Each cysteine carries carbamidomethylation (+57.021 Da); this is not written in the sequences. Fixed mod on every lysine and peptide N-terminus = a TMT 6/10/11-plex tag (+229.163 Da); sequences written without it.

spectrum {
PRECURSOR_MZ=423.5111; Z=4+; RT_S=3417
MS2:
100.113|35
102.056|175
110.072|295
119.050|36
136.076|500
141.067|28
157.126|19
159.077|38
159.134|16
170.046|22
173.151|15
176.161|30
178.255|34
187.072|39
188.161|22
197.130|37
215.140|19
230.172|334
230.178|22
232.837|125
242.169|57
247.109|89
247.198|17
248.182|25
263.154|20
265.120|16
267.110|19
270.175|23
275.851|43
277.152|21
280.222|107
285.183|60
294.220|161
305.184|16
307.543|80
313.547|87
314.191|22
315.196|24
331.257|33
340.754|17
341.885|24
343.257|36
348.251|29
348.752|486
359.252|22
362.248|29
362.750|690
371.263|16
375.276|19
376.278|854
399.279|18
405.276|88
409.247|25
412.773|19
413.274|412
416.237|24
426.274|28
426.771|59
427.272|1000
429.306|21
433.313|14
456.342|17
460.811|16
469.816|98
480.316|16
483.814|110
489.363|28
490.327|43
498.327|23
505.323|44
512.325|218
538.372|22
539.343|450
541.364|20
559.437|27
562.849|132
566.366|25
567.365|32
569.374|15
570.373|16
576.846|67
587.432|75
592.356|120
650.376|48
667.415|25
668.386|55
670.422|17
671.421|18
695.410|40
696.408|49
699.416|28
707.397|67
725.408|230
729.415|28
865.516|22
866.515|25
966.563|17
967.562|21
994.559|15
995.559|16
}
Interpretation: KHEIGEYK (prob. 99%)
Modified residues: only the fixed ones | Chemical formula: C69[13C]12H130N15[15N]3O20 | Calculated monoisotopic mass: 1690.0022 Da | Error: +7.7 ppm | Bonds covered: 7 of 7 | Protein: NERD domain protein (Dhaf_2594, B8FVB2) | Species: Desulfitobacterium hafniense | Residues the ladder does not order: none
Fragment assignments: 376.278 (y1+) | 539.343 (y2+) | 270.175 (y2++) | 668.386 (y3+) | 725.408 (y4+) | 587.432 (b1+) | 294.220 (b1++) | 362.750 (b2++) | 242.169 (b2+++) | 427.272 (b3++) | 285.183 (b3+++) | 483.814 (b4++) | 512.325 (b5++) | 341.885 (b5+++) | 576.846 (b6++) | 359.252 (y1-NH3+) | 650.376 (y3-H2O+) | 707.397 (y4-H2O+) | 559.437 (a1+) | 159.077 (int GE-CO) | 187.072 (int GE) | 267.110 (int HE) | 102.056 (immonium E) | 110.072 (immonium H) | 136.076 (immonium Y) | 230.172 (whole tag)

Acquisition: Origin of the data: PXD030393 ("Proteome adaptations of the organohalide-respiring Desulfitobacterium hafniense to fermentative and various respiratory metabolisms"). Organism of origin: Desulfitobacterium hafniense DCB-2. The sample: strain: DCB-2; material: cells; extract: OFF-Gel peptide fraction; fraction: 09. The protease used was trypsin. The mass spectrometer used was Orbitrap Fusion Lumos, with HCD as the fragmentation method.